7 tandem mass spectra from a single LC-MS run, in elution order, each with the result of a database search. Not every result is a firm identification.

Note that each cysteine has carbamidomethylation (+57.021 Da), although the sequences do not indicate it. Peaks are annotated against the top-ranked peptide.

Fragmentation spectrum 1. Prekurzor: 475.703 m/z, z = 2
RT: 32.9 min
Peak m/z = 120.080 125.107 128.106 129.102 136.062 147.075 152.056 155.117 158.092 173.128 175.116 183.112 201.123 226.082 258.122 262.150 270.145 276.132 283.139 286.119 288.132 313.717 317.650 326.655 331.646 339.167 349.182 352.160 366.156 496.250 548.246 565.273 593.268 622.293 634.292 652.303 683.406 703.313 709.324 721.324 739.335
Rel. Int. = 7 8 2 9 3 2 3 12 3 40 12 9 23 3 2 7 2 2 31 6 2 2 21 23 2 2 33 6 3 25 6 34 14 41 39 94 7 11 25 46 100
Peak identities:
y1 175.116
y2 262.150
y3 349.182
y4 496.250
b2 201.123
y1-NH3 158.092
y5-H3PO4 565.273
y5-H3PO4 2+ 283.139
y6-H3PO4 652.303
y6-H3PO4 2+ 326.655
y7-H3PO4 739.335
b2-H2O 183.112
b3-H2O 270.145
a2 173.128
F immonium 120.080
Proposed peptides:
1. LSSS(+79.97)FSSR, almost certain
Modifications: phosphorylation on S4
Monoisotopic mass: 949.3906 Da
Bonds covered: 5 of 7
Source protein: Bromodomain adjacent to zinc finger domain protein 1A (BAZ1A, Q9NRL2)
Location: 1278-1285
Taxon: Homo sapiens

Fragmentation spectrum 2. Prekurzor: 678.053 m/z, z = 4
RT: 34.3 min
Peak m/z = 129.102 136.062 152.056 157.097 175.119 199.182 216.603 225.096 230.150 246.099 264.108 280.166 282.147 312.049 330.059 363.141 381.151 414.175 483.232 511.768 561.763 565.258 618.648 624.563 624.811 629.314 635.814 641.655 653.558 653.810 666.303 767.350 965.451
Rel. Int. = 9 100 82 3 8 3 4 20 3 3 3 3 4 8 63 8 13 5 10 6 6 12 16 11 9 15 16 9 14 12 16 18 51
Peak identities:
y1 175.119
y5 565.258
y6 666.303
y7 767.350
y9 965.451
y9 2+ 483.232
y18 3+ 618.648
b2 225.096
b4-H3PO4 381.151
prec-H3PO4 4+ 653.558
prec-H3PO4 4+ isotope 653.810
Proposed peptides:
1. HSSS(+79.97)PLS(+79.97)PGGPTHLTKPTTTSSSER, about even
2. HSS(+79.97)SPLS(+79.97)PGGPTHLTKPTTTSSSER, less likely
3. HSSS(+79.97)PLSPGGPT(+79.97)HLTKPTTTSSSER, less likely
4. HSSS(+79.97)PLSPGGPTHLT(+79.97)KPTTTSSSER, less likely
Localization is not certain.

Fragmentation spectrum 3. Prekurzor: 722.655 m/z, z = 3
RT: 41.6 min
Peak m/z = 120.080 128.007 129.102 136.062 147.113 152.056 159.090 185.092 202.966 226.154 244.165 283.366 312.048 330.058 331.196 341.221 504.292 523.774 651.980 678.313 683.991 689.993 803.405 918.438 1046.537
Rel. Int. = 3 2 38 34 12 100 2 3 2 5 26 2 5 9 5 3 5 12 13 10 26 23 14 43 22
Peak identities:
y1 147.113
y2 244.165
y3 331.196
y7 803.405
y8 918.438
y9 1046.537
y9 2+ 523.774
y1-H2O 129.102
y2-H2O 226.154
prec-H3PO4 3+ 689.993
W immonium 159.090
Proposed peptides:
1. GGSGS(+79.97)HNWGTVKDELTESPK, about even
2. GGS(+79.97)GSHNWGTVKDELTESPK, less likely
3. GGSGSHNWGT(+79.97)VKDELTESPK, less likely
Localization is not certain.
Source protein: SERPINE1 mRNA-binding protein 1 (SERBP1, Q8NC51)
Location: 217-236
Taxon: Homo sapiens

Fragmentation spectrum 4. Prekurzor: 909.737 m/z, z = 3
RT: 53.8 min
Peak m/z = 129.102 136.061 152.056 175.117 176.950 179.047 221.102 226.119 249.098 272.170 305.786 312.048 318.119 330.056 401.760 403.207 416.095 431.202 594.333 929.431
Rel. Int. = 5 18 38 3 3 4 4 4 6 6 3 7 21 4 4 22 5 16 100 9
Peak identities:
y1 175.117
y2 272.170
y5 594.333
b2 249.098
b3 416.095
b3-H3PO4 318.119
b4-H3PO4 431.202
a2 221.102
int. PQ 226.119
Proposed peptides:
1. (-17.03)-QHS(+79.97)LPSSEHLGADGGLY(+79.97)QIPPQPR, about even
2. (-17.03)-QHS(+79.97)LPSS(+79.97)EHLGADGGLYQIPPQPR, less likely
3. (-17.03)-QHS(+79.97)LPS(+79.97)SEHLGADGGLYQIPPQPR, less likely
Localization is not certain.
Source protein: Isoform 3 of NCK-interacting protein with SH3 domain (NCKIPSD, Q9NZQ3-3)
Location: 145-168
Taxon: Homo sapiens

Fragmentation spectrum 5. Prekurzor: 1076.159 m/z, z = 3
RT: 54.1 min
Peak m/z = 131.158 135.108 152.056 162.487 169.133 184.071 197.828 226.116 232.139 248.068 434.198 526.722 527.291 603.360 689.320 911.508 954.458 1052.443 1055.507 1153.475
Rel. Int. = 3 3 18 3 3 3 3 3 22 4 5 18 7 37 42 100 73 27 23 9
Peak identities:
y2 232.139
y4 434.198
y7 689.320
y10 1052.443
y10 2+ 526.722
y11 1153.475
b5 603.360
y10-H3PO4 954.458
y11-H3PO4 1055.507
b8-H3PO4 911.508
int. PQ 226.116
int. SC 248.068
Proposed peptides:
1. FSVIRPQT(+79.97)PPPQTPSSCLTPVS(+79.97)PGTSDGR, about even
2. FSVIRPQTPPPQT(+79.97)PSSCLTPVS(+79.97)PGTSDGR, less likely
3. FS(+79.97)VIRPQTPPPQTPSSCLTPVS(+79.97)PGTSDGR, less likely
Localization is not certain.

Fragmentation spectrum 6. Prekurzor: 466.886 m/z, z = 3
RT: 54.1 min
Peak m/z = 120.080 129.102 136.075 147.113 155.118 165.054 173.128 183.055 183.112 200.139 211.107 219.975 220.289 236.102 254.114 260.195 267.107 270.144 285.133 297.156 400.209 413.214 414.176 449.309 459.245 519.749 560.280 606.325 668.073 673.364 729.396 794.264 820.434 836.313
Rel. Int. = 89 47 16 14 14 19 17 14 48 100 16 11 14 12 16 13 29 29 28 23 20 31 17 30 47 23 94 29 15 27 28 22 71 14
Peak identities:
y1 147.113
y3 413.214
y4 560.280
y5 673.364
y6 820.434
y7 2+ 459.245
y1-H2O 129.102
b2-NH3 211.107
b3-H3PO4 297.156
a2 200.139
int. HE 267.107
int. FH 285.133
int. FHE 414.176
F immonium 120.080
Proposed peptides:
1. NLS(+79.97)SPFIFHEK, more likely than not
2. NLSS(+79.97)PFIFHEK, less likely
Localization is not certain.
Source protein: Cationic amino acid transporter 2 (SLC7A2, P52569)
Location: 644-654
Taxon: Homo sapiens

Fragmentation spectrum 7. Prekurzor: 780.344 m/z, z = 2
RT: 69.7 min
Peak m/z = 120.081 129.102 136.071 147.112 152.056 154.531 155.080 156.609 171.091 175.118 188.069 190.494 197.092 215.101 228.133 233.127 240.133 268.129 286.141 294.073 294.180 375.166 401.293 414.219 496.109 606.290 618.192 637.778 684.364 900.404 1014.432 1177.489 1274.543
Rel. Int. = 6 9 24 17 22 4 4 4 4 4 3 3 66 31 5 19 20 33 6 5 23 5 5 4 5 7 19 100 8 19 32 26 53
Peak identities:
y1 147.112
y2 294.180
y7 1014.432
y8 1177.489
y9 1274.543
y9 2+ 637.778
b2 215.101
b3 286.141
y1-H2O 129.102
b2-H2O 197.092
b3-H2O 268.129
int. PYN 375.166
int. PYNY(+79.97) 618.192
F immonium 120.081
Proposed peptides:
1. (+42.01)-ATAPYNY(+79.97)SYIFK, more likely than not
2. (+42.01)-ATAPYNYSY(+79.97)IFK, less likely
Localization is not certain.
Source protein: Ras-related protein Rab-14 (RAB14, P61106)
Location: 2-13
Taxon: Homo sapiens

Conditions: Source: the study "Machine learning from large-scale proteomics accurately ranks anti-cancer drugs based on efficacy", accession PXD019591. Sample: Homo sapiens. Digestion was done with trypsin. The instrument used was Q Exactive Plus.